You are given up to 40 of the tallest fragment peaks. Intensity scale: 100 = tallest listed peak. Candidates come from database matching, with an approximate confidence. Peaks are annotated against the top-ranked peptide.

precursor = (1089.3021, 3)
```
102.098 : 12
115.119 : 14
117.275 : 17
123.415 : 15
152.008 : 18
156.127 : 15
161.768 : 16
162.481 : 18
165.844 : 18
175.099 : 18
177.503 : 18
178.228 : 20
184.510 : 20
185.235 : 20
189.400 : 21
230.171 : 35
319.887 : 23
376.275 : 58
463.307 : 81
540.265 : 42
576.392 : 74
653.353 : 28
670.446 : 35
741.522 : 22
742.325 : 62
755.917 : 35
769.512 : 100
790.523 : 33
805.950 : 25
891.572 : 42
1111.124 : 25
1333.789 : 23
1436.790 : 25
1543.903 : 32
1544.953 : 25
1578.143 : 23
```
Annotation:
376.275  y1
463.307  y2
576.392  y3
790.523  y5
891.572  y6
1543.903  y12
670.446  b4
769.512  b5
755.917  b12(2+)
741.522  a5
540.265  internal-PLAEE
653.353  internal-PLAEEI
230.171  tag ion
Sequences that fit:
- LAQK(tmt)VPTADLEDVLPLAEEITTILSK(tmt): 90%
Mods: a TMT 6/10/11-plex tag on K4 and a TMT 6/10/11-plex tag on K26
Chemical formula: C142[13C]8H255N31[15N]2O46
Theoretical neutral mass: 3264.8838 Da
Error: +0.2 ppm
Protein: Vitamin D-binding protein (GC, A0ABI7XRM3)
Protein positions: 239-264

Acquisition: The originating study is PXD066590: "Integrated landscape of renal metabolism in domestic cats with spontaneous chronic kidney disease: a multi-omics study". This one is from Felis catus. Sample conditions: material: kidney medulla. Proteolysis: trypsin. Acquisition instrument: Orbitrap Fusion Lumos.